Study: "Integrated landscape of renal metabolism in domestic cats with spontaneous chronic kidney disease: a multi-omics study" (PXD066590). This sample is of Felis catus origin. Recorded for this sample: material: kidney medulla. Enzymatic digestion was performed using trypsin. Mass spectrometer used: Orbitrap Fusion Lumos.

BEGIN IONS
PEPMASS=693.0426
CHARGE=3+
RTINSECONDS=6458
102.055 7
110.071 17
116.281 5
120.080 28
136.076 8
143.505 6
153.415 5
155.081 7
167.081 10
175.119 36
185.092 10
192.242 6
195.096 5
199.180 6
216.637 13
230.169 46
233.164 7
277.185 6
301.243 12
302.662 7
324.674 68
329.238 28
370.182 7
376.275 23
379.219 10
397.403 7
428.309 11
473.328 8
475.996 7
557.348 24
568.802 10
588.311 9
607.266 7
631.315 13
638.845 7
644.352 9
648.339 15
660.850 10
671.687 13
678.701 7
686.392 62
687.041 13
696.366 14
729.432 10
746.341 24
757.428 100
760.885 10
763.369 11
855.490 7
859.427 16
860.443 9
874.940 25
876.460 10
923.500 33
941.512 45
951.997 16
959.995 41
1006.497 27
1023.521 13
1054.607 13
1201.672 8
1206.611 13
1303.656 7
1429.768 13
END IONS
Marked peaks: 175.119 y1 +R; 216.637 y3^2 +TR; 648.339 y5 +SE; 324.674 y5^2; 763.369 y6 +D; 876.460 y7 +L; 1023.521 y8 +F; 568.802 y9^2 +I; 660.850 y11^2 +PS; 696.366 y12^2 +A; 760.885 y13^2 +E; 874.940 y15^2 +VE; 329.238 b1 +[+229.1629]-V; 428.309 b2 +V; 557.348 b3 +E; 686.392 b4 +E; 757.428 b5 +A; 941.512 b7 +PS; 1054.607 b8 +I; 1201.672 b9 +F; 1429.768 b11 +LD; 951.997 b15^2; 631.315 y5-NH3; 746.341 y6-NH3; 859.427 y7-NH3; 1006.497 y8-NH3; 1206.611 y10-NH3; 1303.656 y11-NH3; 923.500 b7-H2O; 301.243 a1; 729.432 a5; 687.041 p-H2O^3; 167.081 internal PS-H2O; 185.092 internal PS; 102.055 imm E; 120.080 imm F; 230.169 cleaved tag
Likeliest peptide: [+229.1629]-VVEEAPSIFLDSETRR
Estimated confidence: 0.99
PTMs: a TMT 6/10/11-plex tag on the N-terminus
Elemental formula: C88[13C]4H150N23[15N]O30
Precursor mass error: +0.3 ppm
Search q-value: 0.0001
Protein: Propionyl-CoA carboxylase alpha chain, mitochondrial (PCCA, A0ABI7WMW2)
Location: 328-343
Species: Felis catus
Neutral mass: 2076.106 Da
Residues the ladder does not order: P6-S7, S12-E13, T14-R15